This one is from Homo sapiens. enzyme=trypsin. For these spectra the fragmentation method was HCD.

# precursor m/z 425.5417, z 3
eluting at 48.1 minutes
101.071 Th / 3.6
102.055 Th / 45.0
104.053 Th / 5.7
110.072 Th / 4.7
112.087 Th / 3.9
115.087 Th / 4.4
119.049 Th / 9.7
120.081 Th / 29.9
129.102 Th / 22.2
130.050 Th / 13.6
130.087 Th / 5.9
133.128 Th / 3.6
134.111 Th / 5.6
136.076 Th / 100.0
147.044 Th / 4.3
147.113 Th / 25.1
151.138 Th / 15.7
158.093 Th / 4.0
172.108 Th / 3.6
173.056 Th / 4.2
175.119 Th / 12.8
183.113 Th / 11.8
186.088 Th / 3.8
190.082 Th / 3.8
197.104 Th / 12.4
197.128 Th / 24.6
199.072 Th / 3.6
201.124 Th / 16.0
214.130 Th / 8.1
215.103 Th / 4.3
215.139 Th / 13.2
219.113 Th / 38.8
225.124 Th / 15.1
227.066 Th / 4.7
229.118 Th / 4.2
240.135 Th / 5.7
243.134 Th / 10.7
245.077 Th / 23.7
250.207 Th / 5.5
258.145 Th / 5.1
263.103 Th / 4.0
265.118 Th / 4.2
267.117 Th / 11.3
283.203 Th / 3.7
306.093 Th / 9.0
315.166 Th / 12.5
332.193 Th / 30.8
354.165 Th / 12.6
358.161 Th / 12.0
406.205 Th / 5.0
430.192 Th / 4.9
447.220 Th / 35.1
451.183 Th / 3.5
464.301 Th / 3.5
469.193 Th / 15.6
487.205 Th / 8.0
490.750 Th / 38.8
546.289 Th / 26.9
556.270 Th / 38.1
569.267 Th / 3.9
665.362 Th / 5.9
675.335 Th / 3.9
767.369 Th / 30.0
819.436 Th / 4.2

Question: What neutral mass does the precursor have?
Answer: 1273.603 Da, the result of (m/z minus 1.00728) times 3.

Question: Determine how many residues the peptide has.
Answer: Its length is 11 residues.

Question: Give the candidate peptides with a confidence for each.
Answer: ELEDLEVDGQK
Conf.: secure

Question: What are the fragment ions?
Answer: Q immonium at 101.071, a1+ at 102.055, y1-H2O+ at 129.102, y1-NH3+ at 130.087, y1+ at 147.113, a2+ at 215.139, b2-H2O+ at 225.124, b2+ at 243.134, y2-NH3+ at 258.145, y3-NH3+ at 315.166, y3+ at 332.193, b3-H2O+ at 354.165, LED internal at 358.161, y4-NH3+ at 430.192, y4+ at 447.220, b4-H2O+ at 469.193, b4+ at 487.205, y5+ at 546.289, y6+ at 675.335

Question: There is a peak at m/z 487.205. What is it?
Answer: The ion b4+ gives the peak at m/z 487.205; it corresponds to the first 4 residues (ELED), charge 1+.

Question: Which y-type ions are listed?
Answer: y1, y3, y4, y5 and y6.

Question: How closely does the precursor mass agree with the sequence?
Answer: The calculated m/z is 425.5419, so the error is -0.4 ppm.